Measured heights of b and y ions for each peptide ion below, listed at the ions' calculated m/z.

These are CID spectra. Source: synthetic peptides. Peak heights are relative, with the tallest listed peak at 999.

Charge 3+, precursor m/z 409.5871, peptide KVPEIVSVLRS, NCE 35
228.17 : 20 <b2+>
237.66 : 30 <y4++>
262.15 : 60 <y2+>
281.17 : 250 <y5++>
284.18 : 20 <b5++>
330.71 : 130 <y6++>
333.71 : 579 <b6++>
375.24 : 500 <y3+>
377.23 : 190 <b7++>
426.76 : 340 <b8++>
454.27 : 40 <b4+>
474.30 : 120 <y4+>
483.31 : 80 <b9++>
500.30 : 10 <y9++>
549.83 : 10 <y10++>
561.34 : 999 <y5+>
567.35 : 390 <b5+>
660.40 : 20 <y6+>
666.42 : 160 <b6+>
753.45 : 30 <b7+>

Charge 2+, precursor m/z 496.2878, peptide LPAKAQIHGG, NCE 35
211.14 : 60 <b2+>
270.12 : 110 <y3+>
282.18 : 50 <b3+>
355.70 : 20 <y7++>
383.20 : 50 <y4+>
391.22 : 100 <y8++>
410.28 : 50 <b4+>
430.26 : 639 <b8++>
439.75 : 999 <y9++>
458.77 : 130 <b9++>
481.31 : 50 <b5+>
511.26 : 20 <y5+>
582.30 : 150 <y6+>
609.37 : 30 <b6+>
710.39 : 90 <y7+>
722.46 : 110 <b7+>
781.43 : 150 <y8+>
878.48 : 30 <y9+>

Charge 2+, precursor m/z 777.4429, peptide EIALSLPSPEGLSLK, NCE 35
314.17 : 20 <b3+>
347.23 : 20 <y3+>
427.26 : 20 <b4+>
514.29 : 70 <b5+>
627.37 : 160 <b6+>
656.38 : 30 <y13++>
743.43 : 40 <y7+>
830.46 : 20 <y8+>
927.51 : 999 <y9+>
1040.60 : 120 <y10+>
1127.63 : 160 <y11+>
1207.66 : 10 <b12+>
1240.71 : 20 <y12+>
1311.75 : 10 <y13+>

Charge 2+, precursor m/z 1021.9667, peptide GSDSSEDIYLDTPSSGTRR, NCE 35
488.74 : 20 <y9++>
489.29 : 20 <y4+>
545.29 : 30 <y10++>
563.19 : 20 <b6+>
576.32 : 10 <y5+>
626.82 : 10 <y11++>
663.35 : 20 <y6+>
678.22 : 40 <b7+>
683.36 : 849 <y12++>
740.87 : 100 <y13++>
760.41 : 60 <y7+>
791.31 : 130 <b8+>
805.39 : 30 <y14++>
848.91 : 80 <y15++>
861.45 : 999 <y8+>
892.43 : 999 <y16++>
934.91 : 10 <b18++>
949.94 : 70 <y17++>
954.37 : 120 <b9+>
976.48 : 80 <y9+>
993.46 : 20 <y18++>
1067.45 : 50 <b10+>
1089.56 : 50 <y10+>
1182.48 : 230 <b11+>
1252.63 : 30 <y11+>
1283.53 : 10 <b12+>
1365.71 : 30 <y12+>
1868.81 : 30 <b18+>

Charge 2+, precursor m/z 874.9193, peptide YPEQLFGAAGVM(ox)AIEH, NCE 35
285.12 : 30 <y2+>
390.17 : 30 <b3+>
398.20 : 30 <y3+>
469.24 : 70 <y4+>
518.22 : 60 <b4+>
559.77 : 20 <y11++>
616.28 : 120 <y5+>
631.31 : 90 <b5+>
680.34 : 20 <y13++>
715.34 : 60 <y6+>
744.86 : 40 <y14++>
772.37 : 330 <y7+>
778.38 : 170 <b6+>
793.39 : 120 <y15++>
835.40 : 100 <b7+>
843.40 : 999 <y8+>
906.44 : 90 <b8+>
914.44 : 100 <y9+>
971.46 : 430 <y10+>
977.47 : 130 <b9+>
1034.49 : 40 <b10+>
1118.53 : 360 <y11+>
1133.56 : 90 <b11+>
1231.61 : 120 <y12+>
1280.60 : 40 <b12+>
1351.64 : 40 <b13+>
1359.67 : 30 <y13+>
1464.72 : 90 <b14+>
1488.72 : 30 <y14+>
1593.76 : 80 <b15+>

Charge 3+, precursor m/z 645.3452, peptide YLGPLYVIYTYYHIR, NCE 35
277.15 : 60 <b2+>
426.72 : 60 <y6++>
564.80 : 10 <y8++>
588.33 : 20 <y4+>
614.33 : 20 <y9++>
695.86 : 20 <y10++>
752.40 : 10 <y11++>
800.93 : 80 <y12++>
829.44 : 999 <y13++>
852.44 : 10 <y6+>
885.98 : 60 <y14++>

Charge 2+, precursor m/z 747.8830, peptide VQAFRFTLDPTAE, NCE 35
219.10 : 10 <y2+>
228.13 : 20 <b2+>
299.17 : 20 <b3+>
320.15 : 20 <y3+>
417.20 : 569 <y4+>
525.27 : 10 <y9++>
532.22 : 380 <y5+>
539.79 : 20 <b9++>
588.31 : 20 <b10++>
598.80 : 20 <y10++>
602.34 : 100 <b5+>
634.32 : 30 <y11++>
638.84 : 130 <b11++>
645.31 : 80 <y6+>
674.36 : 569 <b12++>
698.35 : 120 <y12++>
850.46 : 130 <b7+>
893.43 : 70 <y8+>
963.54 : 589 <b8+>
1049.53 : 60 <y9+>
1078.57 : 999 <b9+>
1175.62 : 20 <b10+>
1196.59 : 40 <y10+>
1267.63 : 100 <y11+>
1276.67 : 50 <b11+>
1347.71 : 10 <b12+>

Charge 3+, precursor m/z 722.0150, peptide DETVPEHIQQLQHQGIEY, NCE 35
245.08 : 40 <b2+>
311.12 : 30 <y2+>
346.12 : 40 <b3+>
445.19 : 40 <b4+>
589.28 : 20 <b10++>
609.29 : 30 <y5+>
622.31 : 10 <y10++>
645.82 : 10 <b11++>
678.85 : 10 <y11++>
709.85 : 80 <b12++>
746.35 : 40 <y6+>
747.38 : 20 <y12++>
778.38 : 30 <b13++>
842.41 : 50 <b14++>
860.43 : 999 <y14++>
870.92 : 50 <b15++>
874.41 : 20 <y7+>
909.96 : 180 <y15++>
927.46 : 549 <b16++>
960.48 : 490 <y16++>
987.49 : 10 <y8+>
991.98 : 859 <b17++>

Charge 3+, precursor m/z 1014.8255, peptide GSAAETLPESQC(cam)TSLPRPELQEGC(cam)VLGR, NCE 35
630.31 : 50 <b7+>
755.89 : 100 <y13++>
812.44 : 30 <y14++>
856.40 : 20 <b9+>
906.48 : 20 <y16++>
943.44 : 20 <b10+>
986.49 : 40 <y17++>
1050.52 : 20 <y18++>
1094.04 : 30 <y19++>
1158.56 : 20 <y20++>
1207.08 : 999 <y21++>
1263.63 : 100 <y22++>
1314.15 : 100 <y23++>
1378.67 : 30 <y24++>

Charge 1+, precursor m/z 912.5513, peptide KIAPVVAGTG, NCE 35
313.22 : 50 <b3+>
404.21 : 70 <y5+>
410.28 : 50 <b4+>
503.28 : 10 <y6+>
509.34 : 220 <b5+>
600.34 : 709 <y7+>
608.41 : 629 <b6+>
671.37 : 330 <y8+>
679.45 : 999 <b7+>
736.47 : 300 <b8+>
784.46 : 80 <y9+>
837.52 : 919 <b9+>

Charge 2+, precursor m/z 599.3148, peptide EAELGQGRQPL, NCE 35
201.09 : 53 <b2+>
229.15 : 789 <y2+>
330.13 : 158 <b3+>
357.21 : 53 <y3+>
434.75 : 158 <y8++>
443.21 : 105 <b4+>
485.24 : 841 <b9++>
499.27 : 210 <y9++>
500.24 : 105 <b5+>
513.31 : 105 <y4+>
533.77 : 473 <b10++>
534.79 : 263 <y10++>
570.34 : 579 <y5+>
628.29 : 105 <b6+>
698.39 : 210 <y6+>
755.42 : 526 <y7+>
841.42 : 210 <b8+>
868.50 : 210 <y8+>
969.47 : 999 <b9+>
997.54 : 53 <y9+>

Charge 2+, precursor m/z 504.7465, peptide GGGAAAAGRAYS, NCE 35
243.11 : 40 <b4+>
269.11 : 130 <y2+>
314.15 : 120 <b5+>
335.17 : 10 <b9++>
340.15 : 40 <y3+>
370.69 : 70 <b10++>
383.70 : 50 <y8++>
385.18 : 200 <b6+>
419.21 : 20 <y9++>
447.73 : 50 <y10++>
452.23 : 999 <b11++>
456.22 : 270 <b7+>
476.24 : 100 <y11++>
496.25 : 270 <y4+>
553.27 : 370 <y5+>
624.31 : 310 <y6+>
669.34 : 70 <b9+>
695.35 : 220 <y7+>
740.38 : 280 <b10+>
766.38 : 110 <y8+>
903.44 : 60 <b11+>